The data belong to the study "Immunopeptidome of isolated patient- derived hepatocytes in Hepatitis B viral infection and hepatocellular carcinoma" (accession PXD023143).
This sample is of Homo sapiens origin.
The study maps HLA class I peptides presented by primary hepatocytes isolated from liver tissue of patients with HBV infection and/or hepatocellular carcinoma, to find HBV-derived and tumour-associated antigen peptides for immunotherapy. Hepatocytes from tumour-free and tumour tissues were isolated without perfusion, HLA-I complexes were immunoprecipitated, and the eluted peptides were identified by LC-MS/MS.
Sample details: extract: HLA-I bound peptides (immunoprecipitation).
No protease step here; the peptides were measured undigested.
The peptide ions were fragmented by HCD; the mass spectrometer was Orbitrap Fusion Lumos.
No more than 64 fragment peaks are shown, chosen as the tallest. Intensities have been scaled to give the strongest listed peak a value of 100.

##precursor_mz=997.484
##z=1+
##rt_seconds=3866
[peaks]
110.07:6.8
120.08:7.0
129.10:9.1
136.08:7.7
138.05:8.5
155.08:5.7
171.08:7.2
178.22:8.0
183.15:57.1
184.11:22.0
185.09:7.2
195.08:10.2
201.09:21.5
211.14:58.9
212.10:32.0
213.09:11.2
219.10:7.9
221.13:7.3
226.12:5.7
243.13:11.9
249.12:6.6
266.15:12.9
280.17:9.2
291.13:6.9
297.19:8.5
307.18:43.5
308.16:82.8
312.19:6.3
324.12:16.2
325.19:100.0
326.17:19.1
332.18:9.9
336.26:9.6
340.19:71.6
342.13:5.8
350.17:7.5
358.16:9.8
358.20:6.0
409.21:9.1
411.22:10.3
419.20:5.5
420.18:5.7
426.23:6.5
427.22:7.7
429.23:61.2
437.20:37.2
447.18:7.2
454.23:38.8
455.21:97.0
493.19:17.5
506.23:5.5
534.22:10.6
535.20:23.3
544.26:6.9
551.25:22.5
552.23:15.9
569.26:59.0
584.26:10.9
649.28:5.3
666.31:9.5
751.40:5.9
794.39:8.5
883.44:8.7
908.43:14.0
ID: NPIEDPLEA (99%)
Mods: none
Calculated monoisotopic mass: 996.4764 Da
Cleavages seen: 8 of 8
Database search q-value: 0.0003
Taxon: Homo sapiens
Precursor neutral mass: 996.477 Da
Peaks accounted for: 184.11 a2; 201.09 y2-H2O; 212.10 b2; 219.10 y2; 297.19 a3; 324.12 EDP-H2O internal; 325.19 b3; 326.17 DPL internal; 332.18 y3; 340.19 PIE internal; 342.13 EDP internal; 358.16 IED internal; 411.22 y4-H2O; 426.23 a4; 429.23 y4; 437.20 b4-NH3; 454.23 b4; 455.21 PIED internal; 544.26 y5; 551.25 b5-H2O; 552.23 b5-NH3; 569.26 b5; 649.28 b6-NH3; 666.31 b6; 883.44 y8; 908.43 b8